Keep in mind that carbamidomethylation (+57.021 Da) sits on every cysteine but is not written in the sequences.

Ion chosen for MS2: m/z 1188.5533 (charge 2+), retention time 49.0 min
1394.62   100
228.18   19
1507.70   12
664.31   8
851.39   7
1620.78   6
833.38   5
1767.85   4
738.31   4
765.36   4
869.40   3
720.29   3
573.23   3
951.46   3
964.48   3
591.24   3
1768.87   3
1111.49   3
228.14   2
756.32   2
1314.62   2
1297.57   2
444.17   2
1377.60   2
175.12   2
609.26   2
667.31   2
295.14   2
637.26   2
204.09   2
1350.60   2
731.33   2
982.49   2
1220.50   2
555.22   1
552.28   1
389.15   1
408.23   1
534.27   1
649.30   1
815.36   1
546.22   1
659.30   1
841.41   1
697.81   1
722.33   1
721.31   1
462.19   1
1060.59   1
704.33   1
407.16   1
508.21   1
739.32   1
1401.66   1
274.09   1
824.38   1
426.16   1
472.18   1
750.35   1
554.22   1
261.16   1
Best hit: TTDGSFFLIPWCSVTPNYDR, confident
Formula: C108H154N26O33S | Share of listed intensity explained: 71% | Cleavages seen: 11 of 19 | Residues whose order the peaks leave open: T1-S5, S13-V14, P16-D19
Ion assignments:
1394.62   100 "y11"
228.18   19 "?"
1507.70   12 "y12"
664.31   8 "y5"
851.39   7 "b8-H2O"
1620.78   6 "y13"
833.38   5 "?"
1767.85   4 "y14"
738.31   4 "b7-H2O"
765.36   4 "y6"
869.40   3 "b8"
720.29   3 "?"
573.23   3 "?"
951.46   3 "y8"
964.48   3 "b9-H2O"
591.24   3 "b6-H2O"
1768.87   3 "?"
1111.49   3 "y9"
228.14   2 "?"
756.32   2 "b7"
1314.62   2 "?"
1297.57   2 "y10"
444.17   2 "b5-H2O"
1377.60   2 "y11-NH3"
175.12   2 "y1"
609.26   2 "b6"
667.31   2 "?"
295.14   2 "internal-FF"
637.26   2 "?"
204.09   2 "?"
1350.60   2 "?"
731.33   2 "?"
982.49   2 "b9"
1220.50   2 "?"
555.22   1 "?"
552.28   1 "?"
389.15   1 "?"
408.23   1 "?"
534.27   1 "?"
649.30   1 "y10++"
815.36   1 "?"
546.22   1 "?"
659.30   1 "?"
841.41   1 "a8"
697.81   1 "y11++"
722.33   1 "?"
721.31   1 "?"
462.19   1 "b5"
1060.59   1 "?"
704.33   1 "?"
407.16   1 "internal-DGSF"
508.21   1 "?"
739.32   1 "?"
1401.66   1 "?"
274.09   1 "?"
824.38   1 "?"
426.16   1 "?"
472.18   1 "?"
750.35   1 "?"
554.22   1 "?"
261.16   1 "internal-FL"

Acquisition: The specimen is from Equus caballus. Sample details: material: seminal plasma. Proteins were subjected to digestion with trypsin. Note that the data were acquired on Q Exactive HF with HCD fragmentation.